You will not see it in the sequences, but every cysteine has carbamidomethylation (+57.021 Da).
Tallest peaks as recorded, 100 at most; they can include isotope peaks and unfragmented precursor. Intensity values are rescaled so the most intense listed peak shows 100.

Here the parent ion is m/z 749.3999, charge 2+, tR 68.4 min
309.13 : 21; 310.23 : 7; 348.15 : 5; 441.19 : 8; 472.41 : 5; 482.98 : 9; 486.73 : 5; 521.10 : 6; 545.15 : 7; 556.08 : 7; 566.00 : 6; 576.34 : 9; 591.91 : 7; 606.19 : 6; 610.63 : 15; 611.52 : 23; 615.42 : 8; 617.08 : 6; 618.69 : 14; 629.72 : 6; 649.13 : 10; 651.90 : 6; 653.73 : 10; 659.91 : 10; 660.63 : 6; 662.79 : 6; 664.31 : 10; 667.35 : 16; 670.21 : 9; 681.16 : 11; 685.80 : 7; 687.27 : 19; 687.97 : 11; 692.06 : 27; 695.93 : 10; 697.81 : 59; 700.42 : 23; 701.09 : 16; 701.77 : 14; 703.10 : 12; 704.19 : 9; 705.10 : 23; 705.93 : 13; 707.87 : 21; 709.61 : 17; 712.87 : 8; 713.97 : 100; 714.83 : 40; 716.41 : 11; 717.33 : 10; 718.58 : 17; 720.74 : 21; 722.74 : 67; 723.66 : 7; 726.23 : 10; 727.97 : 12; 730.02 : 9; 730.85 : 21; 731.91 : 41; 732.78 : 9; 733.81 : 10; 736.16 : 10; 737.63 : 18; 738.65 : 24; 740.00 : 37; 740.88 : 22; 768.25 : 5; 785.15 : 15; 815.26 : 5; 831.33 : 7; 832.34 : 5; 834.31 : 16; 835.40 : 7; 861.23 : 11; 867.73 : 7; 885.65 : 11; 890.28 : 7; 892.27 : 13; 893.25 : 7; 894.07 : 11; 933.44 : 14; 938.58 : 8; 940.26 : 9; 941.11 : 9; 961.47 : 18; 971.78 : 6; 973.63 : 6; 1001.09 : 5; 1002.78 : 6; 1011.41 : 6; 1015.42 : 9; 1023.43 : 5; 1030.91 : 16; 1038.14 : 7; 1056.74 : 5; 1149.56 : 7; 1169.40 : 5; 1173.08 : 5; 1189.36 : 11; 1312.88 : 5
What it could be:
* GKYSEVFEAINIK - 90%
Calculated monoisotopic mass: 1496.7875 Da
Mass error: -1.5 ppm
Interpreted peaks:
664.31  b6
687.27  y6
740.00  p-H2O^2+
834.31  y7
835.40  y7 M+1
933.44  y8
940.26  b8
1011.41  b9
1149.56  y10

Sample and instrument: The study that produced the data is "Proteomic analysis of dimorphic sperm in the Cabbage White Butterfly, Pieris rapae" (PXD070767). Sample origin: Pieris rapae rapae. Experimental condition: health: wild-caught adult male. Enzyme: trypsin. Fragmentation: CID; instrument: Orbitrap Fusion Lumos. The fragment scans are low resolution (about ±0.5 m/z).